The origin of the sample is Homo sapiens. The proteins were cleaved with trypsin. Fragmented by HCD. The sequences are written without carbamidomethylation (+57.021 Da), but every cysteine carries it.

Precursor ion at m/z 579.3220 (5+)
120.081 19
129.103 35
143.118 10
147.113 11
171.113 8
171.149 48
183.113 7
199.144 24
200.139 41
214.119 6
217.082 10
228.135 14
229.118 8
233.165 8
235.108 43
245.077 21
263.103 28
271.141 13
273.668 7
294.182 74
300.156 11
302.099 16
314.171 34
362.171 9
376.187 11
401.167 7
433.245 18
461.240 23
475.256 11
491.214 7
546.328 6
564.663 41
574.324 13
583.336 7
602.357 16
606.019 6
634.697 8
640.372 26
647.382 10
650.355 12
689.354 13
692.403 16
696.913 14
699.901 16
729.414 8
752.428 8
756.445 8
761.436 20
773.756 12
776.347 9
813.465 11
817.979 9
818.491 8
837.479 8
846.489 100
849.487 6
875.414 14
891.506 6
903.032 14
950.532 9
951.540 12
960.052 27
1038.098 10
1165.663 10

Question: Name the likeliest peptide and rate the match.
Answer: VVDFIDEGVNIGLEVKSKTAKLQDFK
Posterior probability: 99%

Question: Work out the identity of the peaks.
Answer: 120.081: immonium F; 129.103: y1-H2O; 143.118: internal IG-CO; 147.113: y1; 171.113: internal IG; 171.149: a2; 199.144: b2; 200.139: internal AK; 214.119: internal VN; 217.082: internal DE-CO; 228.135: internal NI; 229.118: internal ID; 235.108: internal DF-CO; 245.077: internal DE; 263.103: internal DF; 271.141: internal GVN; 294.182: y2; 300.156: internal GLE; 302.099: internal DEG; 314.171: b3; 362.171: internal VDF; 376.187: internal DFI; 401.167: internal DEGV; 433.245: a4; 461.240: b4; 475.256: internal VDFI; 491.214: internal DFID; 546.328: a5; 564.663: y15+++; 574.324: b5; 583.336: y10++; 602.357: y16+++; 640.372: y17+++; 647.382: y11++; 650.355: y5; 689.354: b6; 692.403: y19+++; 696.913: y12++; 752.428: y13-H2O++; 761.436: y13++; 773.756: y21+++; 817.979: y14++; 837.479: y15-H2O++; 846.489: y15++; 849.487: y7; 875.414: b8; 903.032: y16++; 950.532: y8; 951.540: y17-NH3++; 960.052: y17++; 1038.098: y19++; 1165.663: y10